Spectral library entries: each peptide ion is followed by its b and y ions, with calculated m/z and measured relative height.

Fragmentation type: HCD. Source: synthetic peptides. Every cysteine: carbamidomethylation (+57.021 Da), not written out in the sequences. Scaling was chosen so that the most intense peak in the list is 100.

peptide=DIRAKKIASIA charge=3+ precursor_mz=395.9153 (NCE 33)
mz 193.113 intens 2 [b3++]
mz 203.139 intens 7 [y2]
mz 229.118 intens 4 [b2]
mz 356.727 intens 14 [b6++]
mz 385.219 intens 9 [b3]
mz 413.269 intens 15 [b7++]
mz 448.787 intens 26 [b8++]
mz 456.257 intens 3 [b4]
mz 474.292 intens 5 [y5]
mz 479.314 intens 4 [y9++]
mz 492.303 intens 100 [b9++]
mz 535.856 intens 4 [y10++]
mz 548.846 intens 22 [b10++]
mz 584.352 intens 15 [b5]
mz 602.387 intens 3 [y6]
mz 712.446 intens 11 [b6]
mz 825.531 intens 4 [b7]
mz 896.568 intens 5 [b8]
mz 983.600 intens 2 [b9]

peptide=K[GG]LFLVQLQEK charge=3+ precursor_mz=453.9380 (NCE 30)
mz 147.113 intens 12 [y1]
mz 259.153 intens 2 [y4++]
mz 276.155 intens 16 [y2]
mz 308.694 intens 2 [b4++]
mz 356.229 intens 20 [b2]
mz 358.229 intens 2 [b5++]
mz 372.716 intens 4 [y6++]
mz 404.214 intens 19 [y3]
mz 503.298 intens 76 [b3]
mz 517.298 intens 61 [y4]
mz 607.351 intens 15 [b9++]
mz 616.382 intens 100 [b4]
mz 645.357 intens 76 [y5]
mz 715.450 intens 21 [b5]
mz 744.425 intens 38 [y6]
mz 843.509 intens 5 [b6]
mz 857.509 intens 12 [y7]
mz 1004.578 intens 3 [y8]

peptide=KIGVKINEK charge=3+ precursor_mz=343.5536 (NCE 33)
mz 147.113 intens 73 [y1]
mz 242.186 intens 9 [b2]
mz 276.155 intens 36 [y2]
mz 299.208 intens 5 [b3]
mz 316.192 intens 18 [y5++]
mz 365.727 intens 5 [y6++]
mz 390.198 intens 100 [y3]
mz 394.237 intens 36 [y7++]
mz 398.276 intens 45 [b4]
mz 450.779 intens 14 [y8++]
mz 503.282 intens 77 [y4]
mz 526.371 intens 5 [b5]
mz 631.377 intens 64 [y5]
mz 730.446 intens 9 [y6]
mz 787.467 intens 32 [y7]

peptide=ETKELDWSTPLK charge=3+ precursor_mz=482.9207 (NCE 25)
mz 147.113 intens 15 [y1]
mz 179.128 intens 4 [y3++]
mz 229.652 intens 6 [y4++]
mz 231.098 intens 2 [b2]
mz 260.197 intens 7 [y2]
mz 273.168 intens 4 [y5++]
mz 357.250 intens 74 [y3]
mz 358.677 intens 1 [b6++]
mz 366.208 intens 21 [y6++]
mz 423.721 intens 3 [y7++]
mz 451.716 intens 1 [b7++]
mz 458.297 intens 53 [y4]
mz 488.235 intens 2 [b4]
mz 545.329 intens 100 [y5]
mz 601.319 intens 2 [b5]
mz 608.832 intens 7 [y10++]
mz 659.356 intens 5 [y11++]
mz 716.346 intens 12 [b6]
mz 731.409 intens 28 [y6]
mz 846.436 intens 5 [y7]

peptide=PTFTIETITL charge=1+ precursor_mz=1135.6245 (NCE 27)
mz 199.108 intens 11 [b2]
mz 346.176 intens 17 [b3]
mz 447.224 intens 72 [b4]
mz 560.308 intens 54 [b5]
mz 689.350 intens 100 [b6]
mz 790.398 intens 85 [b7]
mz 903.482 intens 31 [b8]
mz 1004.530 intens 26 [b9]

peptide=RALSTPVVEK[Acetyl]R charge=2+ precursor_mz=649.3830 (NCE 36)
mz 175.119 intens 45 [y1]
mz 341.230 intens 4 [b3]
mz 345.224 intens 100 [y2]
mz 385.232 intens 6 [y6++]
mz 529.309 intens 20 [b5]
mz 573.336 intens 3 [y4]
mz 725.430 intens 30 [b7]
mz 769.457 intens 46 [y6]
mz 824.499 intens 27 [b8]
mz 870.504 intens 5 [y7]
mz 953.541 intens 79 [b9]
mz 957.536 intens 26 [y8]
mz 1070.620 intens 27 [y9]
mz 1123.647 intens 24 [b10]
mz 1141.658 intens 38 [y10]

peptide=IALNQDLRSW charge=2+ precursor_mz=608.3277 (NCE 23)
mz 185.128 intens 66 [b2]
mz 205.097 intens 24 [y1]
mz 292.129 intens 31 [y2]
mz 298.213 intens 20 [b3]
mz 402.704 intens 3 [y6++]
mz 412.255 intens 13 [b4]
mz 448.230 intens 32 [y3]
mz 459.725 intens 14 [y7++]
mz 462.767 intens 9 [b8++]
mz 506.283 intens 13 [b9++]
mz 516.267 intens 100 [y8++]
mz 540.314 intens 6 [b5]
mz 551.786 intens 17 [y9++]
mz 561.314 intens 30 [y4]
mz 655.341 intens 14 [b6]
mz 676.341 intens 41 [y5]
mz 768.425 intens 5 [b7]
mz 804.400 intens 41 [y6]
mz 918.443 intens 91 [y7]
mz 924.526 intens 23 [b8]
mz 1011.558 intens 15 [b9]
mz 1031.527 intens 58 [y8]
mz 1102.564 intens 27 [y9]

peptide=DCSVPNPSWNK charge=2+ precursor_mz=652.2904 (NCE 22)
mz 261.156 intens 4 [y2]
mz 276.065 intens 19 [b2]
mz 363.097 intens 14 [b3]
mz 421.711 intens 4 [y7++]
mz 447.235 intens 1 [y3]
mz 462.165 intens 13 [b4]
mz 631.320 intens 12 [y5]
mz 673.261 intens 14 [b6]
mz 842.416 intens 100 [y7]
mz 941.484 intens 6 [y8]
mz 1028.516 intens 14 [y9]

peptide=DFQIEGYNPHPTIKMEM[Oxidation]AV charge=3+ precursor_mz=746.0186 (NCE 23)
mz 118.086 intens 2 [y1]
mz 189.123 intens 1 [y2]
mz 263.103 intens 21 [b2]
mz 336.159 intens 1 [y3]
mz 391.161 intens 56 [b3]
mz 504.245 intens 17 [b4]
mz 518.264 intens 2 [y9++]
mz 586.794 intens 7 [y10++]
mz 633.288 intens 6 [b5]
mz 635.320 intens 11 [y11++]
mz 690.309 intens 2 [b6]
mz 692.342 intens 13 [y12++]
mz 773.873 intens 8 [y13++]
mz 802.384 intens 64 [y14++]
mz 866.905 intens 100 [y15++]
mz 923.447 intens 85 [y16++]
mz 987.477 intens 15 [y17++]
mz 1035.521 intens 9 [y9]
mz 1269.633 intens 1 [y11]

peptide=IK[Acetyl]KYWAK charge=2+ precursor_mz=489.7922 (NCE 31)
mz 147.113 intens 36 [y1]
mz 218.150 intens 26 [y2]
mz 284.197 intens 40 [b2]
mz 381.221 intens 2 [b5++]
mz 404.229 intens 29 [y3]
mz 412.292 intens 5 [b3]
mz 416.739 intens 4 [b6++]
mz 433.250 intens 80 [y6++]
mz 567.293 intens 44 [y4]
mz 575.355 intens 10 [b4]
mz 695.388 intens 100 [y5]
mz 761.434 intens 5 [b5]
mz 832.472 intens 9 [b6]
mz 865.493 intens 59 [y6]

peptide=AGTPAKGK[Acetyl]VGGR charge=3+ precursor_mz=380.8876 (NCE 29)
mz 129.066 intens 7 [b2]
mz 175.119 intens 5 [y1]
mz 230.114 intens 10 [b3]
mz 232.140 intens 3 [y2]
mz 279.672 intens 1 [y5++]
mz 289.162 intens 38 [y3]
mz 372.230 intens 45 [y7++]
mz 388.230 intens 23 [y4]
mz 407.748 intens 55 [y8++]
mz 455.261 intens 6 [b10++]
mz 456.275 intens 100 [y9++]
mz 506.799 intens 4 [y10++]
mz 526.298 intens 13 [b6]
mz 535.309 intens 2 [y11++]
mz 558.336 intens 8 [y5]
mz 615.357 intens 68 [y6]
mz 743.452 intens 28 [y7]
mz 814.489 intens 21 [y8]
mz 911.542 intens 2 [y9]